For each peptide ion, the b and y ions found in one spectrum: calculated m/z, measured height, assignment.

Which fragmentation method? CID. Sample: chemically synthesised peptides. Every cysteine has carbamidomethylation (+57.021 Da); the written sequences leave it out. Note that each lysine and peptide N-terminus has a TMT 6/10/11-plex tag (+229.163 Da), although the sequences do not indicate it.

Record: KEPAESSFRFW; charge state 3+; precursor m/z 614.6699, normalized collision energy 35
> 205.097, 4 y1
> 294.218, 14 b1++
> 352.166, 8 y2
> 358.739, 100 b2++
> 407.265, 8 b3++
> 442.784, 23 b4++
> 479.725, 1 y7++
> 507.305, 58 b5++
> 550.821, 17 b6++
> 563.769, 4 y9++
> 587.428, 7 b1
> 594.337, 30 b7++
> 655.335, 5 y4
> 667.871, 17 b8++
> 716.471, 13 b2
> 742.367, 9 y5
> 745.922, 2 b9++
> 819.456, 4 b10++
> 829.399, 32 y6
> 958.442, 12 y7
> 1013.603, 1 b5
> 1029.479, 4 y8
> 1126.532, 50 y9
> 1255.574, 5 y10

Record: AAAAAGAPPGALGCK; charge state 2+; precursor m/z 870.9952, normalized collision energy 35
> 301.207, 4 b1
> 372.244, 7 b2
> 376.276, 2 y1
> 443.282, 13 b3
> 514.319, 21 b4
> 536.306, 2 y2
> 585.356, 16 b5
> 593.328, 8 y3
> 642.377, 36 b6
> 685.377, 9 y13++
> 706.412, 5 y4
> 713.414, 69 b7
> 777.449, 2 y5
> 810.467, 2 b8
> 834.471, 9 y6
> 931.523, 10 y7
> 1028.576, 100 y8
> 1035.578, 2 b11
> 1099.613, 7 y9
> 1148.662, 2 b12
> 1156.635, 17 y10
> 1227.672, 10 y11
> 1298.709, 6 y12
> 1369.746, 3 y13
> 1440.783, 2 y14

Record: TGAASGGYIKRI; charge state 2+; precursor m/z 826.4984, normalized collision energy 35
> 288.203, 3 y2
> 331.218, 15 b1
> 388.239, 21 b2
> 459.276, 37 b3
> 518.329, 2 y7++
> 530.314, 32 b4
> 561.845, 4 y8++
> 597.364, 4 y9++
> 617.346, 22 b5
> 632.882, 3 y10++
> 645.461, 13 y3
> 661.393, 14 y11++
> 674.367, 12 b6
> 682.901, 31 b10++
> 731.389, 22 b7
> 758.545, 10 y4
> 760.951, 100 b11++
> 894.452, 18 b8
> 921.608, 6 y5
> 978.630, 14 y6
> 1007.536, 12 b9
> 1035.651, 36 y7
> 1122.683, 46 y8
> 1193.720, 34 y9
> 1264.757, 11 y10
> 1321.779, 42 y11
> 1364.794, 12 b10

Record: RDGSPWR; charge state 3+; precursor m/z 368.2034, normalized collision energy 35
> 175.119, 45 y1
> 193.639, 15 b1++
> 229.629, 48 y3++
> 251.153, 64 b2++
> 273.145, 4 y4++
> 279.664, 21 b3++
> 323.180, 33 b4++
> 359.169, 36 y6++
> 361.198, 22 y2
> 371.706, 7 b5++
> 386.271, 7 b1
> 458.251, 85 y3
> 464.746, 100 b6++
> 501.298, 4 b2
> 545.283, 10 y4
> 558.320, 1 b3
> 602.305, 31 y5
> 717.331, 4 y6

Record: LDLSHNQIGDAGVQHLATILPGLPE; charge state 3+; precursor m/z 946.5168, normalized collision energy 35
> 512.271, 16 y5
> 625.356, 18 y6
> 661.849, 2 b10++
> 738.440, 4 y7
> 839.487, 1 y8
> 900.996, 1 y18++
> 907.971, 2 b15++
> 909.499, 1 b6
> 910.524, 1 y9
> 964.513, 1 b16++
> 1107.097, 29 b19++
> 1163.640, 100 b20++
> 1240.677, 3 b22++
> 1322.690, 1 b10

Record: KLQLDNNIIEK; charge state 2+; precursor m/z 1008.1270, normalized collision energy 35
> 376.276, 24 y1
> 505.318, 22 y2
> 528.845, 3 b5++
> 585.866, 4 b6++
> 587.428, 37 b1
> 594.345, 2 y8++
> 618.402, 23 y3
> 642.887, 7 b7++
> 658.375, 2 y9++
> 699.429, 9 b8++
> 700.512, 18 b2
> 731.486, 6 y4
> 755.971, 8 b9++
> 820.493, 7 b10++
> 828.571, 27 b3
> 845.529, 6 y5
> 941.655, 18 b4
> 959.572, 100 y6
> 1056.682, 98 b5
> 1074.599, 26 y7
> 1170.725, 8 b6
> 1187.683, 20 y8
> 1284.768, 14 b7
> 1315.742, 9 y9
> 1397.852, 16 b8
> 1428.826, 27 y10
> 1510.936, 29 b9
> 1639.978, 37 b10

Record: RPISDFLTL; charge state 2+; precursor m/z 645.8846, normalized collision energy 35
> 233.150, 6 y2
> 342.224, 1 b4++
> 386.271, 5 b1
> 399.737, 100 b5++
> 473.271, 25 b6++
> 493.302, 1 y4
> 529.813, 57 b7++
> 580.337, 60 b8++
> 596.408, 2 b3
> 798.467, 10 b5
> 905.498, 2 y8
> 945.536, 10 b6
> 1058.620, 20 b7
> 1159.667, 1 b8

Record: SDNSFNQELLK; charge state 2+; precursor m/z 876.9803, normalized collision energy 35
> 317.202, 10 b1
> 376.276, 69 y1
> 430.276, 1 y5++
> 432.229, 83 b2
> 489.360, 44 y2
> 546.272, 19 b3
> 602.444, 62 y3
> 604.348, 2 y8++
> 633.304, 22 b4
> 718.883, 4 y10++
> 731.486, 33 y4
> 780.373, 32 b5
> 859.545, 61 y5
> 894.415, 28 b6
> 973.588, 40 y6
> 1022.474, 27 b7
> 1120.656, 27 y7
> 1151.517, 77 b8
> 1207.688, 31 y8
> 1264.601, 65 b9
> 1321.731, 100 y9
> 1377.685, 79 b10
> 1436.758, 17 y10

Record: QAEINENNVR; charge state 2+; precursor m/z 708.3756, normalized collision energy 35
> 274.187, 4 y2
> 358.229, 55 b1
> 388.230, 5 y3
> 429.266, 28 b2
> 502.273, 75 y4
> 558.308, 92 b3
> 631.316, 13 y5
> 671.393, 51 b4
> 745.359, 29 y6
> 785.435, 31 b5
> 858.443, 72 y7
> 914.478, 73 b6
> 987.485, 34 y8
> 1028.521, 16 b7
> 1058.522, 100 y9
> 1142.564, 30 b8
> 1241.632, 29 b9